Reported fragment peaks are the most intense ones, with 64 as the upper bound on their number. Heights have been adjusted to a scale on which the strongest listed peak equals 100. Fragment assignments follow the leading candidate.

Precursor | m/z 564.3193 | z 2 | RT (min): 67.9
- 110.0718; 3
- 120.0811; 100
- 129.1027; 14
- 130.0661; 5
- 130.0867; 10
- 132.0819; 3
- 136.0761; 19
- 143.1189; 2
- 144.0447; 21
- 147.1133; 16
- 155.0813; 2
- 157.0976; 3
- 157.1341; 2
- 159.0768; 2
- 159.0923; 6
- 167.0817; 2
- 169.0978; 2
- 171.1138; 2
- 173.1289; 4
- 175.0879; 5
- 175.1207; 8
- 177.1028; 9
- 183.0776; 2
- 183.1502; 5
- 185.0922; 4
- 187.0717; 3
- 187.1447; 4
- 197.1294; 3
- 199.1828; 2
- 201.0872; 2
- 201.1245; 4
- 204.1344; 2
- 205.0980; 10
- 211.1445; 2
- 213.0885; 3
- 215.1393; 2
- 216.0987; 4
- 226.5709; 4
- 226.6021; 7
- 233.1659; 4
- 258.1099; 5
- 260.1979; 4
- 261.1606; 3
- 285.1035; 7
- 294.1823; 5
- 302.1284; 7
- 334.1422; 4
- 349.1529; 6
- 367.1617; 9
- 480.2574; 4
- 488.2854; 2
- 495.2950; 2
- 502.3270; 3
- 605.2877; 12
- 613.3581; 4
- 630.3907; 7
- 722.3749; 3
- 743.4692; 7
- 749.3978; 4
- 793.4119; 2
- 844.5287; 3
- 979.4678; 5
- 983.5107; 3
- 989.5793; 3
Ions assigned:
129.1027 → y1-H2O
130.0867 → y1-NH3
147.1133 → y1
155.0813 → a2
183.0776 → b2
260.1979 → y2
367.1617 → b4-H2O
480.2574 → b5-H2O
502.3270 → y4
613.3581 → y5-NH3
630.3907 → y5
743.4692 → y6
844.5287 → y7
Peptide candidates:
* [Gln->pyro-Glu]-QATTLQELLK	99%
Formula: C50H86N12O17 | Calculated monoisotopic mass: 1126.6234 Da | Precursor mass error: +0.6 ppm | Bonds covered: 7 of 9 | Measured neutral mass: 1126.624 Da | Order taken from the database: Q1-A2, E7-L8

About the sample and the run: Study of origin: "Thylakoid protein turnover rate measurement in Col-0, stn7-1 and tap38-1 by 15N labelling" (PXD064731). Sample species: Arabidopsis thaliana. Experimental condition: strain: Col-0; genotype: wild type; treatment: 15N metabolic labelling. Peptides were generated by digestion with trypsin. Instrument and fragmentation method: Orbitrap Exploris 240, HCD.